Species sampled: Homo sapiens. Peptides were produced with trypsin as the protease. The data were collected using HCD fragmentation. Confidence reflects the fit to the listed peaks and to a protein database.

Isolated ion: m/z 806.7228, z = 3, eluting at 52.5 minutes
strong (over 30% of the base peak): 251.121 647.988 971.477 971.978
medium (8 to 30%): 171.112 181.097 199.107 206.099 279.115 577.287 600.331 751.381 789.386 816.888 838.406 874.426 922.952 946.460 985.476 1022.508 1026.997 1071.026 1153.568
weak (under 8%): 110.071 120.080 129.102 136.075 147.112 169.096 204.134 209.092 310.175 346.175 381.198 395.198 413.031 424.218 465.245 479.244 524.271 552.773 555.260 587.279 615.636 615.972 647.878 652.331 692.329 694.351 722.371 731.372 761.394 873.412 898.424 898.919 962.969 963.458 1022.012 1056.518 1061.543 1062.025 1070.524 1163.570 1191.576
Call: MFPTPPSLEQHPAFSPVMNYK
Confidence: 0.99
Modifications: none; Molecular formula: C112H164N26O30S2
Peak assignments:
m/z 147.112: y1
m/z 310.175: y2
m/z 424.218: y3
m/z 555.260: y4
m/z 751.381: y6
m/z 838.406: y7
m/z 985.476: y8
m/z 1056.518: y9
m/z 1153.568: y10
m/z 577.287: y10^2
m/z 874.426: y15^2
m/z 922.952: y16^2
m/z 971.477: y17^2
m/z 1022.012: y18^2
m/z 1070.524: y19^2
m/z 279.115: b2
m/z 129.102: y1-H2O
m/z 962.969: y17-NH3^2
m/z 1062.025: y19-NH3^2
m/z 251.121: a2
m/z 169.096: int(PA)
m/z 171.112: int(PT-CO)
m/z 181.097: int(PT-H2O)
m/z 199.107: int(PT)
m/z 346.175: int(FPT)
m/z 524.271: int(PPSLE)
m/z 652.331: int(PPSLEQ)
m/z 110.071: immonium H
m/z 120.080: immonium F
m/z 136.075: immonium Y
m/z 971.978: y17^2 13C
m/z 1071.026: y19^2 13C